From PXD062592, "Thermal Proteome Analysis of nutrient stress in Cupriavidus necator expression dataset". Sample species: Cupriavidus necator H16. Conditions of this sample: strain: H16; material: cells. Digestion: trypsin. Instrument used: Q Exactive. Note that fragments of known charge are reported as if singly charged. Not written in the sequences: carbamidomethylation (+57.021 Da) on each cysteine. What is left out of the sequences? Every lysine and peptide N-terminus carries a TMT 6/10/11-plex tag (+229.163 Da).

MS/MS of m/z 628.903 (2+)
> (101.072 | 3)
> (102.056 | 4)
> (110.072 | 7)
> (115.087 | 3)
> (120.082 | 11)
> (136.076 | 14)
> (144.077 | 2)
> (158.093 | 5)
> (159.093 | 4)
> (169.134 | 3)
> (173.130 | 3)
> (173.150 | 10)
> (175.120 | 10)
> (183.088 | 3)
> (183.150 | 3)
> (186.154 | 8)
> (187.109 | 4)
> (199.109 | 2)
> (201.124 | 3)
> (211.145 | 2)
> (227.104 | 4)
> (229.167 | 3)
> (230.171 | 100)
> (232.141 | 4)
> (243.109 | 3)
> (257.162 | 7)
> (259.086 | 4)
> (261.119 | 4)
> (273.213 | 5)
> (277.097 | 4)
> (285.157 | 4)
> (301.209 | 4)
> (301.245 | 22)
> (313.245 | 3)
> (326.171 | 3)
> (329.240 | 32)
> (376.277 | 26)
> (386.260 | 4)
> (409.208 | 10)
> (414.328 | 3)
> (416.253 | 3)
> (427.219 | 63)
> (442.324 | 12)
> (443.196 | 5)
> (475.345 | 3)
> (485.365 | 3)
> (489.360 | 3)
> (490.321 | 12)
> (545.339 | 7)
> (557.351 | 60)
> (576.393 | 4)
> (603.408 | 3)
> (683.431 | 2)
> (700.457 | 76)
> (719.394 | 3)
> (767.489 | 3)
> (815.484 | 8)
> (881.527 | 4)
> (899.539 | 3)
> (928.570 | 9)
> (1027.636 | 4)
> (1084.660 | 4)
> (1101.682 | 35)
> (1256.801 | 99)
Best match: VIDPLNK [firm]
Theoretical neutral mass: 1255.7906 Da
Intensity explained: 61%
Taxon: Cupriavidus necator
Neutral mass: 1255.791 Da
Assigned peaks:
mz,ion
376.277,y1 +K
490.321,y2 +N
603.408,y3 +L
700.457,y4 +P
815.484,y5 +D
928.570,y6 +I
329.240,b1 +V
442.324,b2 +I
557.351,b3 +D
767.489,b5 +PL
881.527,b6 +N
683.431,y4-NH3
301.245,a1
414.328,a2
1256.801,p
326.171,internal IDP
230.171,whole tag